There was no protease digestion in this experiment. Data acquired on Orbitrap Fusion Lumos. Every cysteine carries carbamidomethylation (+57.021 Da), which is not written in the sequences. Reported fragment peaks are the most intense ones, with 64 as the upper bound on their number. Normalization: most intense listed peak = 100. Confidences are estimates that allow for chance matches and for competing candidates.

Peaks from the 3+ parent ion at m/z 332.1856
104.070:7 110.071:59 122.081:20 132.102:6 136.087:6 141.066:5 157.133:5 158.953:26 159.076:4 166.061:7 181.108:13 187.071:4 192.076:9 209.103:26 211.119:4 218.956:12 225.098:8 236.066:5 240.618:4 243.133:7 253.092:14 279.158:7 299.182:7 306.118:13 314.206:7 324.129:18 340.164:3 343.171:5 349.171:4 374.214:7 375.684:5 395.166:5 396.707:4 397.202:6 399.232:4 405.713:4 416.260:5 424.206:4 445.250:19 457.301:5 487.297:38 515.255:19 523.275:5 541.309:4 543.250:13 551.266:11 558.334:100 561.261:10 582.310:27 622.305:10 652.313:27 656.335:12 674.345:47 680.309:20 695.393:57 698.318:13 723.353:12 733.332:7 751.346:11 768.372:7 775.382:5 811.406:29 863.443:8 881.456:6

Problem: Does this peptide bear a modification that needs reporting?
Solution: No.

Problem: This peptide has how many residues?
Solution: A total of 9 residues.

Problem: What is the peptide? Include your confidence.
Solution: LADHAARQL
Conf.: secure, 99%

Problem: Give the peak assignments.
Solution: 110.071 immonium H; 132.102 y1; 157.133 a2; 243.133 y2-NH3; 299.182 int. AAR; 324.129 int. ADH; 395.166 int. ADHA; 396.707 y7-H2O++; 397.202 y7-NH3++; 399.232 y3-NH3; 405.713 y7++; 416.260 y3; 487.297 y4; 541.309 y5-NH3; 558.334 y5; 695.393 y6; 863.443 b8; 881.456 y8